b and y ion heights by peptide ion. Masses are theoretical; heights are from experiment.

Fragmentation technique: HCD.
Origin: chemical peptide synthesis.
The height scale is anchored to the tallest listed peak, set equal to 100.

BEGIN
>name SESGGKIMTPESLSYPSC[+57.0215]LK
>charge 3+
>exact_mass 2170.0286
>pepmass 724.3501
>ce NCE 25
m/z (Th) | int (%) | assignment
:-: | :-: | :-:
1280.6191 | 12 | y11
1204.5514 | 18 | b12
1117.5194 | 9 | b11
1054.5238 | 24 | y9
977.9843 | 27 | y18++
967.4918 | 9 | y8
891.4241 | 48 | b9
854.4077 | 100 | y7
790.3763 | 9 | b8
767.3756 | 45 | y6
702.8374 | 15 | b14++
659.3214 | 6 | b13++
640.8132 | 42 | y11++
604.3123 | 97 | y5
602.7794 | 15 | b12++
559.2634 | 6 | b11++
527.7655 | 6 | y9++
507.2596 | 6 | y4
420.2275 | 6 | y3
384.1915 | 6 | y6++
260.1969 | 6 | y2
217.0819 | 30 | b2
147.1128 | 15 | y1
END

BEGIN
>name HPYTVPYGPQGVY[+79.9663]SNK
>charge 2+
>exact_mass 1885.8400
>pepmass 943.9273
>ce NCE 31
m/z (Th) | int (%) | assignment
:-: | :-: | :-:
1652.7356 | 6 | y14
1489.6722 | 13 | y13
1296.6372 | 6 | b12
1289.5562 | 98 | y11
1192.5034 | 12 | y10
1029.4401 | 32 | y9
972.4186 | 14 | y8
915.4359 | 7 | b8
875.3978 | 5 | y15++
747.3073 | 26 | y6
645.2817 | 12 | y11++
598.2984 | 20 | b5
591.2174 | 25 | y4
499.2299 | 4 | b4
348.1878 | 11 | y3
261.1557 | 5 | y2
235.1190 | 100 | b2
147.1128 | 12 | y1
END

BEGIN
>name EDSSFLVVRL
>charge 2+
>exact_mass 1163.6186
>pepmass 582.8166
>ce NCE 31
m/z (Th) | int (%) | assignment
:-: | :-: | :-:
1035.5834 | 11 | y9
920.5564 | 50 | y8
833.5244 | 32 | y7
746.4923 | 59 | y6
599.4239 | 100 | y5
486.3398 | 96 | y4
387.2714 | 45 | y3
288.2030 | 19 | y2
245.0768 | 17 | b2
132.1019 | 15 | y1
END

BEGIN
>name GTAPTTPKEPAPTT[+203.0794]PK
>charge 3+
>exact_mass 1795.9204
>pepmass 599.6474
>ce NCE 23
m/z (Th) | int (%) | assignment
:-: | :-: | :-:
1051.5419 | 10 | b11
914.4829 | 6 | y7
883.4520 | 6 | b9
819.9329 | 26 | y14++
817.4302 | 3 | y6
784.4143 | 100 | y13++
746.3931 | 49 | y5
735.8879 | 8 | y12++
685.3641 | 6 | y11++
649.3403 | 3 | y4
634.8403 | 14 | y10++
529.2617 | 4 | b6
526.2745 | 18 | b11++
522.2664 | 3 | y8++
490.7560 | 4 | b10++
457.7451 | 14 | y7++
442.2296 | 1 | b9++
373.7002 | 38 | y5++
244.1656 | 4 | y2
230.1135 | 3 | b3
159.0764 | 9 | b2
END

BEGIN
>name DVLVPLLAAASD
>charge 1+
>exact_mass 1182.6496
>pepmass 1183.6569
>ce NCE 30
m/z (Th) | int (%) | assignment
:-: | :-: | :-:
963.5873 | 2 | b10
892.5502 | 9 | b9
856.4775 | 3 | y9
821.5131 | 9 | b8
757.4091 | 45 | y8
750.4760 | 8 | b7
637.3920 | 9 | b6
547.2722 | 6 | y6
524.3079 | 7 | b5
434.1881 | 4 | y5
427.2551 | 28 | b4
363.1510 | 1 | y4
328.1867 | 100 | b3
292.1139 | 3 | y3
221.0768 | 3 | y2
215.1026 | 34 | b2
END

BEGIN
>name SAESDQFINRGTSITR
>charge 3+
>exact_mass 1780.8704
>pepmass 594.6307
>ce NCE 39
m/z (Th) | int (%) | assignment
:-: | :-: | :-:
847.9265 | 5 | y15++
812.4079 | 43 | y14++
804.3867 | 12 | b15++
747.8866 | 88 | y13++
704.3706 | 32 | y12++
646.8571 | 100 | y11++
634.3519 | 34 | y6
582.8278 | 44 | y10++
577.3304 | 7 | y5
509.2936 | 40 | y9++
476.2827 | 13 | y4
452.7516 | 26 | y8++
395.7301 | 6 | y7++
389.2507 | 4 | y3
288.1190 | 10 | b3
276.1666 | 12 | y2
175.1190 | 89 | y1
159.0764 | 83 | b2
END

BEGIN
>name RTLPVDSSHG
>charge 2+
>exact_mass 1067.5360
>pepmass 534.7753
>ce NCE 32
m/z (Th) | int (%) | assignment
:-: | :-: | :-:
856.4523 | 100 | b8
811.3945 | 6 | y8
769.4203 | 20 | b7
698.3104 | 12 | y7
682.3882 | 65 | b6
567.3613 | 15 | b5
502.1892 | 6 | y5
497.2592 | 19 | b9++
387.1623 | 25 | y4
371.2401 | 18 | b3
300.1302 | 13 | y3
213.0982 | 78 | y2
END

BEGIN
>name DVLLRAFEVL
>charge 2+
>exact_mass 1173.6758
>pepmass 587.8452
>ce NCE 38
m/z (Th) | int (%) | assignment
:-: | :-: | :-:
1043.5884 | 8 | b9
960.5877 | 28 | y8
944.5200 | 100 | b8
847.5036 | 19 | y7
815.4774 | 16 | b7
734.4196 | 10 | y6
668.4090 | 9 | b6
597.3719 | 13 | b5
441.2708 | 2 | b4
328.1867 | 14 | b3
231.1703 | 23 | y2
215.1026 | 39 | b2
132.1019 | 47 | y1
END

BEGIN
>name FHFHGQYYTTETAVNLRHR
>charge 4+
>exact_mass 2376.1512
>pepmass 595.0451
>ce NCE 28
m/z (Th) | int (%) | assignment
:-: | :-: | :-:
1080.4686 | 4 | b8
973.4850 | 3 | y16++
917.4053 | 14 | b7
904.9556 | 8 | y15++
876.4448 | 4 | y14++
812.4155 | 21 | y13++
754.3420 | 11 | b6
744.0349 | 6 | y18+++
730.8839 | 43 | y12++
698.3486 | 12 | y17+++
649.3522 | 100 | y11++
598.8284 | 65 | y10++
591.2618 | 15 | b9++
569.2619 | 3 | b4
548.3045 | 26 | y9++
540.7380 | 16 | b8++
483.7832 | 22 | y8++
459.2063 | 27 | b7++
433.2594 | 3 | y7++
432.2030 | 3 | b3
377.6746 | 17 | b6++
348.2066 | 2 | y5++
285.1346 | 16 | b2
175.1190 | 8 | y1
END

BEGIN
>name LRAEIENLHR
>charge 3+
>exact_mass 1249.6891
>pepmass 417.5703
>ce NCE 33
m/z (Th) | int (%) | assignment
:-: | :-: | :-:
826.4418 | 13 | b7
781.4315 | 1 | y6
712.3988 | 18 | b6
668.3475 | 13 | y5
583.3562 | 33 | b5
539.3049 | 37 | y4
470.2722 | 100 | b4
425.2619 | 23 | y3
391.2194 | 1 | y6++
341.2296 | 5 | b3
334.6774 | 1 | y5++
312.1779 | 43 | y2
270.1924 | 7 | b2
270.1561 | 3 | y4++
235.6397 | 6 | b4++
213.1346 | 6 | y3++
175.1190 | 35 | y1
156.5926 | 7 | y2++
END

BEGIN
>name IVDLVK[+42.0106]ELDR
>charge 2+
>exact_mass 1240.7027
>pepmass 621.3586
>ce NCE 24
m/z (Th) | int (%) | assignment
:-: | :-: | :-:
1128.6259 | 10 | y9
1029.5575 | 100 | y8
952.5714 | 3 | b8
914.5306 | 17 | y7
839.4873 | 3 | b7
801.4465 | 36 | y6
710.4447 | 4 | b6
702.3781 | 55 | y5
564.8166 | 4 | y9++
540.3392 | 10 | b5
532.2725 | 16 | y4
515.2824 | 6 | y8++
457.7689 | 3 | y7++
441.2708 | 20 | b4
403.2299 | 5 | y3
401.2269 | 3 | y6++
328.1867 | 32 | b3
290.1459 | 13 | y2
213.1598 | 32 | b2
175.1190 | 5 | y1
END